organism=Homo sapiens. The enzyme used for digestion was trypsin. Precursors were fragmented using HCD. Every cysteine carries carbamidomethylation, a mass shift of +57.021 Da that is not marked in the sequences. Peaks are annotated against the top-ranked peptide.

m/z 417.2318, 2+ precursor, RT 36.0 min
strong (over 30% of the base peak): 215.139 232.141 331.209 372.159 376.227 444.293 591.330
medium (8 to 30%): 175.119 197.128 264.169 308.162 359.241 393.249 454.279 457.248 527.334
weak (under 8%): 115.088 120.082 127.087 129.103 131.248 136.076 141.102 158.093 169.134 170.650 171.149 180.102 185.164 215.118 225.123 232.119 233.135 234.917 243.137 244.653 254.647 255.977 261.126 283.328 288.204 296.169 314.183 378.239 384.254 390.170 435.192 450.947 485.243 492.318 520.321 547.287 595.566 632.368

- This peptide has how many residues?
  Number of residues: 7.

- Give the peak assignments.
  158.093: y1-NH3+ | 175.119: y1+ | 215.118: y2-NH3+ | 215.139: a2+ | 225.123: b2-H2O+ | 232.141: y2+ | 243.137: b2+ | 261.126: int LM(+15.99) | 264.169: y5-CH4SO++ | 296.169: y5++ | 314.183: y3-NH3+ | 331.209: y3+ | 372.159: b3-H2O+ | 390.170: b3+ | 444.293: y4+ | 485.243: b4-H2O+ | 527.334: y5-CH4SO+ | 591.330: y5+

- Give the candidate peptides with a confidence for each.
  ELM(+15.99)IVGR - 99%

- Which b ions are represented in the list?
  b2 and b3.